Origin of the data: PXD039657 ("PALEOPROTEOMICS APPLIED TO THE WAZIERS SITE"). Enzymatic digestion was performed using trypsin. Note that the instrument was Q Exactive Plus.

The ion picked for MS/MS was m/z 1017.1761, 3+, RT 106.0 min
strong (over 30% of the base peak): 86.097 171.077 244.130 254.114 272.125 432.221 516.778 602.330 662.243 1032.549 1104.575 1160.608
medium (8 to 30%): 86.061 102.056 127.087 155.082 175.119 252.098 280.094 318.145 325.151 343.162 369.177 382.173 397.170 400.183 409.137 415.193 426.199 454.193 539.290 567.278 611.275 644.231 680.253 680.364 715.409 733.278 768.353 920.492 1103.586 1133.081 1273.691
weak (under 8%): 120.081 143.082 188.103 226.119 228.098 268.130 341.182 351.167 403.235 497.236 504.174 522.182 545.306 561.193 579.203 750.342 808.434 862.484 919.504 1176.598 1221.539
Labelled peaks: y_1 +R at 175.119 | y_4 +P(ox)GS at 432.221 | y_5 +L at 545.306 | y_6 +G at 602.330 | y_7 +L at 715.409 | y_8 +F at 862.484 | y_9 +G at 919.504 | y_10 +P(ox) at 1032.549 | y_10²⁺ at 516.778 | y_11 +A at 1103.586 | y_12 +G at 1160.608 | y_13 +L at 1273.691 | b_2 +GP(ox) at 171.077 | y_4-NH3 at 415.193 | a_2 at 143.082 | internal-GP-CO at 127.087 | internal-GP at 155.082 | internal-PQ at 226.119 | internal-P(ox)GT-H2O at 254.114 | internal-GPP(ox) at 268.130 | internal-P(ox)GT at 272.125 | internal-P(ox)GF at 318.145 | internal-GPP(ox)G at 325.151 | internal-GLP(ox)G at 341.182 | internal-P(ox)GTA at 343.162 | internal-PP(ox)GT at 369.177 | internal-P(ox)GTAG at 400.183 | internal-P(ox)GTAGP at 497.236 | imm. L/I at 86.097 | imm. E at 102.056 | imm. F at 120.081
Possible identities:
  GP(ox)SGEP(ox)GTAGPP(ox)GTP(ox)GPQGLLGAP(ox)GFLGLP(ox)GSR - 15%
  GPSGEP(ox)GTAGP(ox)P(ox)GTP(ox)GPQGLLGAP(ox)GFLGLP(ox)GSR - 10%
  GPSGEP(ox)GTAGPP(ox)GTP(ox)GP(ox)QGLLGAP(ox)GFLGLP(ox)GSR - 10%
  other - 65%
Same sequence; the site is what is uncertain.
Neutral mass: 3048.506 Da